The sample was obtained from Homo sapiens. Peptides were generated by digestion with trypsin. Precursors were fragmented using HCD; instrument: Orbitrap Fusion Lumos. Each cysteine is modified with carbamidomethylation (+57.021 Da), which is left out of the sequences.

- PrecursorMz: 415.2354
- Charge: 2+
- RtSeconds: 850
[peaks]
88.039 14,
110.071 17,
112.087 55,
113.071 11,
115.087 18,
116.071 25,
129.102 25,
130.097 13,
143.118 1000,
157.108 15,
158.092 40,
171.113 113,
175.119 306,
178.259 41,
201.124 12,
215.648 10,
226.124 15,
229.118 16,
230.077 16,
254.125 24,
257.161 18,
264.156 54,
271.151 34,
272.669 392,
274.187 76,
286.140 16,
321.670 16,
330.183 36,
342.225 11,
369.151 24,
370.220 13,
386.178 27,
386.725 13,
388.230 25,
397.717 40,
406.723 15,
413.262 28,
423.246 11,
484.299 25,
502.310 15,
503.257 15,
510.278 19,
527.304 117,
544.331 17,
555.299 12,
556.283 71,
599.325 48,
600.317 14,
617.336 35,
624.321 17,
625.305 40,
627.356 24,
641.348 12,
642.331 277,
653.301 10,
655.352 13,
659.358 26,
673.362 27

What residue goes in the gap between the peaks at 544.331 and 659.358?
Gap of 115.027 observed, consistent with residue mass 115.027 for aspartate (D).

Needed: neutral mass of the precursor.
828.456 Da, found by subtracting 1.00728 from the m/z and multiplying the difference by 2.

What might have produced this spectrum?
GIDNRVR (high, 95%)

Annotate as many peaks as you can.
mz,ion
88.039,immonium D
112.087,immonium R-NH3
143.118,a2
157.108,y1-H2O
158.092,y1-NH3
171.113,b2
175.119,y1
201.124,internal ID-CO
229.118,internal ID
230.077,internal DN
257.161,y2-NH3
264.156,y4-NH3++
271.151,internal NR
272.669,y4++
274.187,y2
286.140,b3
321.670,y5-NH3++
330.183,y5++
370.220,internal NRV
386.178,internal DNR
386.725,y6++
406.723,precursor-NH3++
413.262,y3-NH3
527.304,y4-NH3
544.331,y4
556.283,b5
627.356,a6
641.348,y5-H2O
642.331,y5-NH3
655.352,b6
659.358,y5

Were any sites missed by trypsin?
1 in total, after R5.

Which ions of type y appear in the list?
y1, y2, y4, y5 and y6.

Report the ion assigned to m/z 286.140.
The m/z 286.140 peak is b3, meaning the first 3 residues (GID), charge 1+.